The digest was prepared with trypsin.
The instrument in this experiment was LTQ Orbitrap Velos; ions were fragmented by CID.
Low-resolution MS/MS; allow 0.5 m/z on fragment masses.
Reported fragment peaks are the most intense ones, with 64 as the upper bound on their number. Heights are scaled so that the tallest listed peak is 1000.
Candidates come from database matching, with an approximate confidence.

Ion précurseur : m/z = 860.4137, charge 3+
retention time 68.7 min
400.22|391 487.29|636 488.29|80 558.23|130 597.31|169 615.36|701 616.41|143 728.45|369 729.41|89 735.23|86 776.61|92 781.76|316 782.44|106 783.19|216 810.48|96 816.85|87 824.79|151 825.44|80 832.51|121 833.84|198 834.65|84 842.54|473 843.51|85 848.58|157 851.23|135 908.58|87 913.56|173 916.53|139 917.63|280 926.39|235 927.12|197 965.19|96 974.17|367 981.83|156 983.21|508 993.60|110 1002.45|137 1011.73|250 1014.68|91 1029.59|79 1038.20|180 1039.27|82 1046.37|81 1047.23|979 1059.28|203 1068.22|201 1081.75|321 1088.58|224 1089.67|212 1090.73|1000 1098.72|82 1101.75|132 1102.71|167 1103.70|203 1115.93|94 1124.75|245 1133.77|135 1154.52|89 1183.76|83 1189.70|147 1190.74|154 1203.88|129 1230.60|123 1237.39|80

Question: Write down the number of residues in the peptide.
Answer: Number of residues: 26.

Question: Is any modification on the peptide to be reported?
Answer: No modifications to list.

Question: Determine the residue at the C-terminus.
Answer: R, that is, arginine.

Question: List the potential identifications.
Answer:
* TLVMGILNATTDSSSGDGMLGASPQR (0.90)

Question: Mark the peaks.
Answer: 400.22 (y3); 487.29 (y4); 916.53 (y9); 1088.58 (y11); 833.84 (y17^2); 1068.22 (y22^2); 1133.77 (y23^2); 842.54 (b8); 913.56 (b9); 1014.68 (b10); 832.51 (b17^2); 1011.73 (b21^2); 1047.23 (b22^2); 1090.73 (b23^2); 1038.20 (b22-H2O^2); 1081.75 (b23-H2O^2); 597.31 (y6-H2O or b6-H2O); 615.36 (y6 or b6); 728.45 (y7 or b7); 917.63 (b19-H2O^2 or y19-H2O^2); 926.39 (y19^2 or b19^2); 974.17 (b20-H2O^2 or y20-H2O^2); 983.21 (y20^2 or b20^2); 1230.60 (b12 or y25-H2O^2); 488.29 (y4 M+1); 843.51 (b8 M+1)

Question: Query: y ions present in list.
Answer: y3, y4, y9, y11, y17, y22 and y23.

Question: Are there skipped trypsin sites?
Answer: No, none.

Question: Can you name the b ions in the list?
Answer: b8, b9, b10, b17, b21, b22 and b23.

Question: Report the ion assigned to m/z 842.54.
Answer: The peak at m/z 842.54 is b8: the first 8 residues (TLVMGILN), charge 1+.